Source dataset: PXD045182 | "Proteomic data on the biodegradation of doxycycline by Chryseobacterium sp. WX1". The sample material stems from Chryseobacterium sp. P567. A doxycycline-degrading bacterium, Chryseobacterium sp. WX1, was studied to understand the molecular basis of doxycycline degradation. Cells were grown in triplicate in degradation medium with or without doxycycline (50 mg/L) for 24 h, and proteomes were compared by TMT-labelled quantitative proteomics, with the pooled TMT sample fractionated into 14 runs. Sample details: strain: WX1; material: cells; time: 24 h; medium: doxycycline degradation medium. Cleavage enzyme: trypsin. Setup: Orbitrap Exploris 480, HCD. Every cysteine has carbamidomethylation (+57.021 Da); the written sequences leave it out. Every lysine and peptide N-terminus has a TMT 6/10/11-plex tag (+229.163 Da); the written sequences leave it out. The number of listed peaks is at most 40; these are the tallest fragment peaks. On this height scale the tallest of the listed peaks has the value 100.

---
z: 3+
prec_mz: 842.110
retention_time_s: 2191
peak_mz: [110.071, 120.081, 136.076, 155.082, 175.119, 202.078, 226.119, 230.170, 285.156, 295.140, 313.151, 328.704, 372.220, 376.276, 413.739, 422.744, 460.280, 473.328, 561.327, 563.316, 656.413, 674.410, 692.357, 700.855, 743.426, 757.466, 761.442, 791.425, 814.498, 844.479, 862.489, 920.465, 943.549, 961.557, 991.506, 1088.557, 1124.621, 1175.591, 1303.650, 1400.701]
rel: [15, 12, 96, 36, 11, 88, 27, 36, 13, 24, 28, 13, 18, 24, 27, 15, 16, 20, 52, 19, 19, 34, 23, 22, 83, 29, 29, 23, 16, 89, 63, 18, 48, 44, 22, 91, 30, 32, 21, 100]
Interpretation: MVTISTVYPGASPAEVETSVTR (firm)
Molecular formula: C107[13C]4H183N26[15N]O37S; Monoisotopic mass: 2523.3093 Da; Explained intensity: 77%; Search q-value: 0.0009; Termini: one end was not made by the enzyme; Order taken from the database: M1-V2, G10-A11, T18-T21
Fragment assignments:
m/z 136.076: imm. Y
m/z 155.082: int PG
m/z 175.119: y1
m/z 226.119: int PGA
m/z 230.170: whole tag
m/z 313.151: int PGAS
m/z 460.280: b2
m/z 561.327: b3
m/z 563.316: y5
m/z 674.410: b4
m/z 692.357: y6
m/z 700.855: y14²⁺
m/z 743.426: b5-H2O
m/z 761.442: b5
m/z 791.425: y7
m/z 844.479: b6-H2O
m/z 862.489: b6
m/z 920.465: y8
m/z 943.549: b7-H2O
m/z 961.557: b7
m/z 991.506: y9
m/z 1088.557: y10
m/z 1124.621: b8
m/z 1175.591: y11
m/z 1303.650: y13
m/z 1400.701: y14